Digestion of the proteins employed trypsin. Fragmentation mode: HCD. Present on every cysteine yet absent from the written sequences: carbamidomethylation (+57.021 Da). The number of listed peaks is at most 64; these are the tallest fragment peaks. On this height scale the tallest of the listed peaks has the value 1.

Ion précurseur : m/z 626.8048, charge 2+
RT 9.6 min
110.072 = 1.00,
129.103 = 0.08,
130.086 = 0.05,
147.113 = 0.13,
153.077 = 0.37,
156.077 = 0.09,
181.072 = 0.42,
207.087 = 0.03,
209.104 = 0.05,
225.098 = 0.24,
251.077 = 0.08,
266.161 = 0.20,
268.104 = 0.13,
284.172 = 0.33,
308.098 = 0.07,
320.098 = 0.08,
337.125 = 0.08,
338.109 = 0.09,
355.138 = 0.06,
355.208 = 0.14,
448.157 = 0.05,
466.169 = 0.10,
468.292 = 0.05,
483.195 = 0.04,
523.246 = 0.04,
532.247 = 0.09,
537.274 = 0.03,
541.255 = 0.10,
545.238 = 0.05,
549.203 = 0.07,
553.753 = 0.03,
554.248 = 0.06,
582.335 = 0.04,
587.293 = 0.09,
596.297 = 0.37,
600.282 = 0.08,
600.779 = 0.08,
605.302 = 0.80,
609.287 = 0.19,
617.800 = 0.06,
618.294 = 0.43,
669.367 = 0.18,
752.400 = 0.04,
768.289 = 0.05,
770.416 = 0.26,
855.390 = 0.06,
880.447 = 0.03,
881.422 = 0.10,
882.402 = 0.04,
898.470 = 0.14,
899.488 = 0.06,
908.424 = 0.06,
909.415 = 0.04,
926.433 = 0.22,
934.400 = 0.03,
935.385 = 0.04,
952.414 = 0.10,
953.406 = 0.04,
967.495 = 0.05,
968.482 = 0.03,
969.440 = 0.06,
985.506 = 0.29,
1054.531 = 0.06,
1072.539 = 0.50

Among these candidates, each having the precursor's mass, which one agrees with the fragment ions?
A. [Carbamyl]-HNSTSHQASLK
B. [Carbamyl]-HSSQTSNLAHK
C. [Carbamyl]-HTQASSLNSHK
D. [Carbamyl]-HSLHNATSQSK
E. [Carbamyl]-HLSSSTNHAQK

B, which is [Carbamyl]-HSSQTSNLAHK.

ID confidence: secure
Ions assigned: 147.113 (y1), 284.172 (y2), 355.208 (y3), 468.292 (y4), 582.335 (y5), 669.367 (y6), 770.416 (y7), 898.470 (y8), 985.506 (y9), 1072.539 (y10), 181.072 (b1), 268.104 (b2), 355.138 (b3), 483.195 (b4), 969.440 (b9), 553.753 (b10^2), 129.103 (y1-18), 130.086 (y1-17), 266.161 (y2-18), 752.400 (y7-18), 967.495 (y9-18), 968.482 (y9-17), 1054.531 (y10-18), 337.125 (b3-18), 466.169 (b4-17), 768.289 (b7-17), 952.414 (b9-17), 545.238 (b10-17^2), 153.077 (a1), 617.800 (prec-18^2), 618.294 (prec-17^2), 209.104 (int AH), 110.072 (immonium H)